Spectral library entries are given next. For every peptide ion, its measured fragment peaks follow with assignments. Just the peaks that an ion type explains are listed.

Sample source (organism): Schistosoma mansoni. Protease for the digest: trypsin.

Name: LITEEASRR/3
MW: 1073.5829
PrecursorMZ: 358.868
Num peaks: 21
84.045 3 imm E-H2O
86.097 100 imm L/I
102.055 2 imm E
112.087 5 imm R-NH3
175.119 15 y1
199.180 30 a2
203.103 10 internal-TE-CO
227.175 3 b2
231.098 9 internal-TE
309.670 2 y5++
401.225 4 y3-NH3
418.253 2 y3
472.262 6 y4-NH3
489.291 2 y4
601.306 13 y5-NH3
618.332 4 y5
730.349 4 y6-NH3
747.373 1 y6
831.394 2 y7-NH3
848.421 26 y7
961.507 7 y8
Certainty: 99%

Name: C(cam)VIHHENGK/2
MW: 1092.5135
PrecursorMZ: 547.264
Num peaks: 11
84.081 42 imm K-NH3
110.071 37 imm H
129.102 33 y1-H2O
232.112 100 a2
260.107 36 b2
275.126 10 internal-HH
447.221 13 y4
584.280 66 y5
721.337 15 y6
834.417 20 y7
947.416 16 b8
Certainty: 99%

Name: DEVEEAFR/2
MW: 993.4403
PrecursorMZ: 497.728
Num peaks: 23
72.081 42 imm V
84.045 9 imm E-H2O
88.040 12 a1
102.056 12 imm E
120.081 21 imm F
158.093 6 y1-NH3
175.119 16 y1
201.124 8 internal-EV-CO
217.082 65 a2
229.119 4 internal-EV
245.077 64 b2
305.161 7 y2-NH3
322.187 5 y2
344.145 2 b3
358.162 2 internal-EVE
376.198 4 y3-NH3
393.224 27 y3
504.258 2 y4-H2O
505.242 3 y4-NH3
522.267 47 y4
633.299 18 y5-H2O
651.310 100 y5
750.379 75 y6
Certainty: 99%

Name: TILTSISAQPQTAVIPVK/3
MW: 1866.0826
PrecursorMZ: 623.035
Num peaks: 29
129.103 23 y1-H2O
147.113 21 y1
159.077 10 internal-SA
173.129 10 internal-SI-CO
187.144 100 a2
197.129 19 b2-H2O
201.123 19 internal-SI
215.139 45 b2
226.118 26 internal-QP
246.181 4 y2
254.150 4 internal-ISA-H2O
272.161 15 internal-ISA
284.161 12 internal-LTS-H2O
287.136 5 internal-SAQ
302.171 4 internal-LTS
309.156 3 internal-PQT-H2O
310.213 3 b3-H2O
325.224 4 y3-H2O
327.167 11 internal-PQT
328.224 11 b3
343.234 64 y3
398.205 11 internal-PQTA
456.318 13 y4
497.272 18 internal-PQTAV
555.390 4 y5
610.357 18 internal-PQTAVI
626.424 14 y6
727.473 33 y7
952.583 71 y9
Certainty: 99%

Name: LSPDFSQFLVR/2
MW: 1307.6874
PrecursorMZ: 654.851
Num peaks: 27
101.071 4 imm Q
120.081 10 imm F
157.097 3 internal-SP-CO
167.082 4 internal-SP-H2O
173.129 16 a2
175.119 20 y1
185.092 21 internal-SP
201.124 7 b2
213.087 48 internal-PD
216.098 2 internal-SQ
235.108 2 internal-FS
274.187 7 y2
300.119 4 internal-SPD
360.155 8 internal-PDF
387.271 7 y3
447.189 4 internal-SPDF
534.340 22 y4
575.245 3 internal-PDFSQ
662.399 25 y5
722.314 4 internal-PDFSQF
749.431 68 y6
879.476 2 y7-NH3
896.499 95 y7
993.514 4 y8-H2O
1011.525 100 y8
1108.578 58 y9
1195.601 4 y10
Certainty: 99%